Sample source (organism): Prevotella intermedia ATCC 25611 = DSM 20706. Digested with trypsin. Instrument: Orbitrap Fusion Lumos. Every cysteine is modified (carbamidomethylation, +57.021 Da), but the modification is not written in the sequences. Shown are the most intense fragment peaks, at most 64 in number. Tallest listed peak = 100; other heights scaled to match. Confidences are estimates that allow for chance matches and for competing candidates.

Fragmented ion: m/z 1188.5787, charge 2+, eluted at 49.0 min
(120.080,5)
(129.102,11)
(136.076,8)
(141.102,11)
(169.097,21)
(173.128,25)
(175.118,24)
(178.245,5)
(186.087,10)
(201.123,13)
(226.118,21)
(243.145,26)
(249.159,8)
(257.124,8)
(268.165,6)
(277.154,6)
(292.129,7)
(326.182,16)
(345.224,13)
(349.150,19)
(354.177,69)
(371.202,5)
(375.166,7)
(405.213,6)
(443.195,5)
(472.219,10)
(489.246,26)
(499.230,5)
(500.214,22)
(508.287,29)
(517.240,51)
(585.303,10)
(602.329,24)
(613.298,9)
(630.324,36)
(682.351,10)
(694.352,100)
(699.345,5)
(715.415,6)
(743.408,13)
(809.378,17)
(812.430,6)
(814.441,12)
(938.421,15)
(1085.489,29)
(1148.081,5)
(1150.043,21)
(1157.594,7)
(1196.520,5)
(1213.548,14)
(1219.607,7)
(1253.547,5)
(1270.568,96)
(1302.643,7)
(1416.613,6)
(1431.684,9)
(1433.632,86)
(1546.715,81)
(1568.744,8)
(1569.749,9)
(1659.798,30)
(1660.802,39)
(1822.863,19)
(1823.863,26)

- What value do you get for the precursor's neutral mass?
  Using (m/z − 1.00728) × 2, the mass is 2375.143 Da.

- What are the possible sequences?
  TVPAGQYILYGQFEDGEYGIR, firm, 99%

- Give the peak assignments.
  120.080 (Imm-F), 136.076 (Imm-Y), 141.102 (int(PA-CO)), 169.097 (int(PA)), 173.128 (a2), 175.118 (y1), 186.087 (int(GQ)), 201.123 (b2), 226.118 (int(PAG)), 249.159 (int(YI-CO)), 257.124 (int(AGQ)), 268.165 (int(VPA)), 277.154 (int(YI)), 292.129 (int(QY)), 345.224 (y3), 349.150 (int(GQY)), 354.177 (int(PAGQ)), 405.213 (int(QYI)), 508.287 (y4), 517.240 (int(PAGQY)), 630.324 (int(PAGQYI)), 694.352 (y6), 699.345 (b7-H2O), 809.378 (y7), 812.430 (b8-H2O), 938.421 (y8), 1085.489 (y9), 1196.520 (y10-NH3), 1213.548 (y10), 1253.547 (y11-NH3), 1270.568 (y11), 1416.613 (y12-NH3), 1433.632 (y12), 1546.715 (y13), 1659.798 (y14), 1660.802 (y14 iso1), 1822.863 (y15), 1823.863 (y15 iso1)

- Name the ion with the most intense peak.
  Peak at m/z 694.352, assigned y6: the last 6 residues (GEYGIR), charge 1+.